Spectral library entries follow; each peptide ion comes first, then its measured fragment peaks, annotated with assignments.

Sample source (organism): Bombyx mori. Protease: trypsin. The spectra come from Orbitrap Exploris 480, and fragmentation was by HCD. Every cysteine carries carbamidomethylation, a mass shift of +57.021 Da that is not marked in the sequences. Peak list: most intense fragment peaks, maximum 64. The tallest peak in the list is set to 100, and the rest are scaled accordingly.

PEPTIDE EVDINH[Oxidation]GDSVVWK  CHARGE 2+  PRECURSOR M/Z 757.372
<pre>
159.093 [36%] <W immonium>
175.089 [9%]
175.120 [19%]
183.114 [33%]
183.150 [18%]
201.125 [94%] <a_2>
211.109 [20%] <b_2-H2O>
221.092 [8%]
229.120 [20%] <b_2>
235.146 [41%]
249.161 [11%]
256.109 [8%]
260.112 [13%]
263.141 [15%]
271.142 [18%]
273.136 [65%]
284.100 [9%]
301.132 [51%]
320.162 [18%]
326.138 [34%] <b_3-H2O>
327.134 [8%]
331.203 [17%]
332.204 [25%]
333.197 [60%] <y_2>
342.180 [9%]
344.148 [20%] <b_3>
349.189 [12%]
356.203 [8%]
400.201 [24%]
411.230 [8%]
430.232 [8%]
432.264 [21%] <y_3>
558.763 [11%]
560.238 [16%]
608.250 [10%]
615.288 [30%]
618.364 [9%] <y_5>
713.388 [9%]
725.333 [8%]
729.415 [21%]
739.383 [58%]
744.332 [32%]
790.422 [12%] <y_7>
809.405 [12%]
829.462 [15%]
843.401 [37%]
900.497 [18%]
906.465 [74%]
926.448 [14%] <y_8-NH3>
943.479 [13%] <y_8>
956.486 [28%]
1020.537 [8%]
1029.540 [12%]
1040.501 [9%] <y_9-NH3>
1057.516 [42%] <y_9>
1100.579 [22%]
1116.518 [100%]
1122.531 [9%]
1170.598 [8%] <y_10>
1171.606 [16%]
1215.588 [66%]
1250.592 [13%]
1285.624 [18%] <y_11>
1302.505 [16%]
</pre>
Conf.: high